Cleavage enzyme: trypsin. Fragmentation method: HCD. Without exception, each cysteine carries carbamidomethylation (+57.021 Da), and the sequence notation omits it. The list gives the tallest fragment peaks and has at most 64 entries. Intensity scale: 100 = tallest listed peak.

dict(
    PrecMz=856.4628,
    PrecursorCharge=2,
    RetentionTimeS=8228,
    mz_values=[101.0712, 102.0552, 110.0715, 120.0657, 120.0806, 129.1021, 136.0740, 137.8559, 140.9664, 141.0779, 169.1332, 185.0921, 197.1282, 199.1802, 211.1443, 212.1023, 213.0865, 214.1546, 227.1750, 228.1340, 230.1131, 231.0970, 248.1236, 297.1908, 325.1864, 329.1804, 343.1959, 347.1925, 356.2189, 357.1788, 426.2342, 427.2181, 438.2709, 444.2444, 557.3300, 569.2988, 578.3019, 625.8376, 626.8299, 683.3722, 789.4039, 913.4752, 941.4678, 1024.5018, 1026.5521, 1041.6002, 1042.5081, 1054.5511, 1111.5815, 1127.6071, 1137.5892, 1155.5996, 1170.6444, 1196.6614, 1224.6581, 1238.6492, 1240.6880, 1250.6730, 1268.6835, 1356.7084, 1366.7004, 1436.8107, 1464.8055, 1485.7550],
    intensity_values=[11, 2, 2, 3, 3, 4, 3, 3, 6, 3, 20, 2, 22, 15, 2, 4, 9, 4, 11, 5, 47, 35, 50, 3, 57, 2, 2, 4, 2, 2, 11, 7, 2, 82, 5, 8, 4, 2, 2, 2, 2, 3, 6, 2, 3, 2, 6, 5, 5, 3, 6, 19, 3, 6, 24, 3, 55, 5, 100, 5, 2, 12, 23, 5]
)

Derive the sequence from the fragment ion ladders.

The precursor's neutral mass is 1710.911 Da, given m/z 856.4628 and charge 2+.

y series | from C-terminus | start H2O + H+ (19.018):
y1 120.0657: +101.0479 = T
y2 248.1236: +128.0579 = Q
y3 347.1925: +99.0689 = V
y4 444.2444: +97.0519 = P
y5 557.3300: +113.0856 = L/I
y 1041.6002: +484.2702 = a gap, not read here
y 1170.6444: +129.0442 = E
y 1356.7084: +186.0640 = perhaps W, or A + D, or E + G (order unknown)
y 1485.7550: +129.0466 = E
Intact peptide (MH+) less the final y ion: 226.16 = a mass that would fit L/I + L/I

Reading the b ions from the N-terminus, with a proton (1.007) as the start:
b2 227.1750: +226.1677 = a mass that would fit L/I + L/I
b3 356.2189: +129.0439 = E
b 941.4678: +585.2489 = a gap, not read here
b 1054.5511: +113.0833 = L/I
b 1155.5996: +101.0485 = T
b 1268.6835: +113.0839 = L/I
b 1464.8055: +196.1220 = perhaps P + V (order unknown)
From the last b ion to the whole peptide (MH+ - H2O): 229.10 = perhaps Q + T (order unknown)

From b 941.4678, y 1041.6002 and the neutral mass: 270.14 = perhaps N + R (order unknown)

From these steps alone: (226.1677 Da)E(186.0640 Da)E(270.14 Da)LTLPVQT. L stands for leucine or isoleucine, which have the same mass.

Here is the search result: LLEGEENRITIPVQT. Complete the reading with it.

Gap 226.1677 -> LL (226.168)
Gap 186.0640 -> GE (186.064)
Gap 270.14 -> NR (270.144)
The peptide's calculated mass is 1710.915 Da.

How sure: 0.99
Peak labels: [(101.0712, "imm. Q"), (102.0552, "y1-H2O"), (120.0657, "y1"), (169.1332, "internal-PV-CO"), (197.1282, "internal-PV"), (199.1802, "a2"), (211.1443, "internal-IP"), (227.1750, "b2"), (228.1340, "internal-VQ"), (230.1131, "y2-H2O"), (231.0970, "y2-NH3"), (248.1236, "y2"), (325.1864, "internal-PVQ"), (329.1804, "y3-H2O"), (347.1925, "y3"), (356.2189, "b3"), (426.2342, "y4-H2O"), (427.2181, "y4-NH3"), (438.2709, "internal-IPVQ"), (444.2444, "y4"), (557.3300, "y5"), (569.2988, "b10-H2O^2"), (578.3019, "b10^2"), (625.8376, "b11-H2O^2"), (683.3722, "b12^2"), (913.4752, "a8"), (941.4678, "b8"), (1026.5521, "a9"), (1041.6002, "y9"), (1054.5511, "b9"), (1127.6071, "a10"), (1137.5892, "b10-H2O"), (1155.5996, "b10"), (1170.6444, "y10"), (1240.6880, "a11"), (1250.6730, "b11-H2O"), (1268.6835, "b11"), (1356.7084, "y12"), (1436.8107, "a13"), (1464.8055, "b13"), (1485.7550, "y13")]